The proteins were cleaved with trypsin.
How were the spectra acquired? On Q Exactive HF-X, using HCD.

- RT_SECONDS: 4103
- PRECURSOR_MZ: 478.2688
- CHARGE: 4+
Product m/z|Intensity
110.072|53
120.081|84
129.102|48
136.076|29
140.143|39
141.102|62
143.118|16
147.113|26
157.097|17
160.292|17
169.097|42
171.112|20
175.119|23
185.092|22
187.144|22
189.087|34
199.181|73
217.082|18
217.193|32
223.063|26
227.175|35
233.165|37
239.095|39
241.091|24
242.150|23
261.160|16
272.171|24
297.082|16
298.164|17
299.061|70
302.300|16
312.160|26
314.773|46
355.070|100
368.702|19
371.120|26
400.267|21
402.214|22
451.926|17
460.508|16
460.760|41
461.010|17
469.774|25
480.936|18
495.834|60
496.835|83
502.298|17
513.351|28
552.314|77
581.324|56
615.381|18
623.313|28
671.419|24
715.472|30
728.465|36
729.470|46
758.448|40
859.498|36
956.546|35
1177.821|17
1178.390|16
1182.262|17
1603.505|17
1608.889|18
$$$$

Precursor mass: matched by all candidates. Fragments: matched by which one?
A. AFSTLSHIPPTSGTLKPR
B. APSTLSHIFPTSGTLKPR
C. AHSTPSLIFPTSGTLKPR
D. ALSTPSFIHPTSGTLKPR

B; APSTLSHIFPTSGTLKPR. The number of matched b and y ions is 8 for A, 13 for B, 9 for C and 10 for D.

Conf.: 0.99
Explained peaks: 175.119 y1 +R | 272.171 y2 +P | 400.267 y3 +K | 513.351 y4 +L | 671.419 y6 +GT | 758.448 y7 +S | 859.498 y8 +T | 956.546 y9 +P | 552.314 y10^2 +F | 451.926 y12^3 +HI | 480.936 y13^3 +S | 581.324 y16^3 +STL | 460.508 y17^4 +P | 169.097 b2 +AP | 469.774 y9-H2O^2 | 141.102 a2 | 623.313 internal PSTLSH | 110.072 immonium H | 120.081 immonium F